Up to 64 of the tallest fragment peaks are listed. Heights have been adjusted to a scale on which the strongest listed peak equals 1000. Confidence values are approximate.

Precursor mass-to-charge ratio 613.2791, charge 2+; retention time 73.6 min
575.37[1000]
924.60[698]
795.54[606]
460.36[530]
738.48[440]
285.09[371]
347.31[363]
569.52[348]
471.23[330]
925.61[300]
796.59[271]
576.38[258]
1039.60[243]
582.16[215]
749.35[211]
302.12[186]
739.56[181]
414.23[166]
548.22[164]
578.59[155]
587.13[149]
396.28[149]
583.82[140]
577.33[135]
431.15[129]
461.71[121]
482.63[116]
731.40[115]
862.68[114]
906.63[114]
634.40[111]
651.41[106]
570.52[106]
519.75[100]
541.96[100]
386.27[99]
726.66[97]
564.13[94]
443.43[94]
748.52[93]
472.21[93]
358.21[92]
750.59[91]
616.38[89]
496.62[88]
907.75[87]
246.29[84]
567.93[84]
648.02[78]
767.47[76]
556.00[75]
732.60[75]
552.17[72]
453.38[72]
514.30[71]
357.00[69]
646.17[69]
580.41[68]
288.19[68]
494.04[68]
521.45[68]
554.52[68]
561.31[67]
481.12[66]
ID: WDEGYDITAR [secure, 99%]
Modified residues: none
Molecular formula: C54H76N14O19
Calculated mass: 1224.5411 Da
Explained intensity: 49%
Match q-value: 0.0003
Interpreted peaks: {"y5": 575.37, "y8": 924.60, "y7": 795.54, "y4": 460.36, "y6": 738.48, "y3": 347.31, "y8 isotope": 925.61, "y7 isotope": 796.59, "y5 isotope": 576.38, "y9": 1039.60, "b2": 302.12, "y6 isotope": 739.56, "b3": 431.15, "b5": 651.41, "y2": 246.29, "y5++": 288.19}

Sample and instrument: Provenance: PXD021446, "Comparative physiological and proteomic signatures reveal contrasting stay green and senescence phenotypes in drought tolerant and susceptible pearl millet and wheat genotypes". The study's record names Triticum aestivum and [Pennisetum] glaucum subsp. monodii. The digesting enzyme was trypsin. How were the spectra acquired? On LTQ Orbitrap Elite, using CID. Fragment m/z values are accurate only to about 0.5.